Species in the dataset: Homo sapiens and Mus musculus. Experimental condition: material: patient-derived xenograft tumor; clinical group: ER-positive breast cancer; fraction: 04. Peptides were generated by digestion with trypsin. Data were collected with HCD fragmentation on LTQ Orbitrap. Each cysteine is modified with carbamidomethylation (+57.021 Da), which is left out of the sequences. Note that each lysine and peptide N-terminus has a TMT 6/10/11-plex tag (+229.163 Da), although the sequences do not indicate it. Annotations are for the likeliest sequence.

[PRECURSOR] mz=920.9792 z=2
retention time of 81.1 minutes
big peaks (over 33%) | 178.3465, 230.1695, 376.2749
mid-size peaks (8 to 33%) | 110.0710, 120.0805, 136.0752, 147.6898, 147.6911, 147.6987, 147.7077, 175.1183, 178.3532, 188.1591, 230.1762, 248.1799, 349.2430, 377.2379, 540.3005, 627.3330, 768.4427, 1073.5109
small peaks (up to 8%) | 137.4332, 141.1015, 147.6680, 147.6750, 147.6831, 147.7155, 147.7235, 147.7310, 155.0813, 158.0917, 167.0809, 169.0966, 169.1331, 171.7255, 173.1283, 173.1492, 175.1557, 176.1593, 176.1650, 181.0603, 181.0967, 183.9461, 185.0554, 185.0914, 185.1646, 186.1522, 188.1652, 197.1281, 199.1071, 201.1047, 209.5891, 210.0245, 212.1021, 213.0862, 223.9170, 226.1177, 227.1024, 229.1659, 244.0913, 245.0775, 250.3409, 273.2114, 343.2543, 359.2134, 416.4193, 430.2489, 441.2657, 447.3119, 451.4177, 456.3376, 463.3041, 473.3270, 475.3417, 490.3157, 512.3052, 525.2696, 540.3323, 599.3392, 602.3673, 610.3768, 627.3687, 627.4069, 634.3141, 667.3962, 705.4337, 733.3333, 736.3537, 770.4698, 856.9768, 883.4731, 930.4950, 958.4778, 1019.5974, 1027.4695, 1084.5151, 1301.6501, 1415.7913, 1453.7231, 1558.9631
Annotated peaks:
mz,ion
376.2749,y1 +K
447.3119,y2 +A
610.3768,y3 +Y
667.3962,y4 +G
768.4427,y5 +T
883.4731,y6 +D
1301.6501,y9 +SLW[Dioxidation]
377.2379,b1 +F
540.3005,b2 +Y
627.3330,b3 +S
958.4778,b5 +LW[Dioxidation]
1073.5109,b6 +D
1084.5151,y7-NH3
349.2430,a1
512.3052,a2
599.3392,a3
930.4950,a5
120.0805,imm. F
136.0752,imm. Y
230.1695,cleaved tag
Best match: FYSLW[Dioxidation]DTGYAK
Certainty: highly likely
Not ruled out: none
Formula: C82[13C]8H127N15[15N]2O24
Theoretical neutral mass: 1839.9449 Da
Precursor mass error: -0.6 ppm
Cleavages seen: 9 of 10
Neutral mass: 1839.944 Da
Order taken from the database: L4-W5